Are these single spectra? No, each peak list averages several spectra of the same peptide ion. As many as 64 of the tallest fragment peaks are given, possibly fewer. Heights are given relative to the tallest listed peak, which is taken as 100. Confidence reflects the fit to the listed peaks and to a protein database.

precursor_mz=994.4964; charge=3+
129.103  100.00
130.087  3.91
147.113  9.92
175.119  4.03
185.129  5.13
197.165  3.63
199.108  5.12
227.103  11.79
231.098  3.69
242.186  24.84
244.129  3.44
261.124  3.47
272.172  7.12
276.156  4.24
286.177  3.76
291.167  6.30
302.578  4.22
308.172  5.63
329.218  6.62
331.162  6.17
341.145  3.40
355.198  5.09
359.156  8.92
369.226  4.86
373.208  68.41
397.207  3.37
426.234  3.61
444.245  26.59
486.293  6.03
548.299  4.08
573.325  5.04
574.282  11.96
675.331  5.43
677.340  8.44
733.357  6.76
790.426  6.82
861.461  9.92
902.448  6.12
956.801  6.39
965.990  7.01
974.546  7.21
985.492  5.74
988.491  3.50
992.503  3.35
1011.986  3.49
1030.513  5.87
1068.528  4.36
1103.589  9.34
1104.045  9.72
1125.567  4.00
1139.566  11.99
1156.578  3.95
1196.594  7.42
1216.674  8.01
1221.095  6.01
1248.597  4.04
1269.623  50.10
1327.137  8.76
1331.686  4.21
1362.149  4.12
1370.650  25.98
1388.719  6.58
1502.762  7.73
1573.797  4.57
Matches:
#1 LKSDPYAFEAQMRPETASLIC[Carbamidomethyl]SLPEK [high]
Chemical formula: C131H209N33O42S2 | Bonds covered: 17 of 25
Peak assignments: 129.103 y1-18 | 373.208 y3 | 1269.623 y22^2 | 444.245 b4 | 1370.650 y24^2 | 242.186 b2 | 1139.566 y20^2 | 227.103 PE internal | 147.113 y1 | 1104.045 y19^2 | 1327.137 y23^2 | 965.990 y17^2 | 733.357 y6 | 329.218 b3 | 956.801 y25^3 | 331.162 KSD internal | 486.293 y4 | 1221.095 y21^2 | 1030.513 y18^2 | 199.108 PE-28 internal | 355.198 y3-18 | 573.325 y5 | 1068.528 b19^2 | 276.156 y2 | 1362.149 y24-17^2 | 1248.597 b22^2 | 130.087 y1-17 | 231.098 ET internal | 426.234 b4-18 | 988.491 prec-18^3 | 1011.986 b18^2 | 261.124 PY internal

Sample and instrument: The sample was sourced from Escherichia coli. Fragmentation: HCD.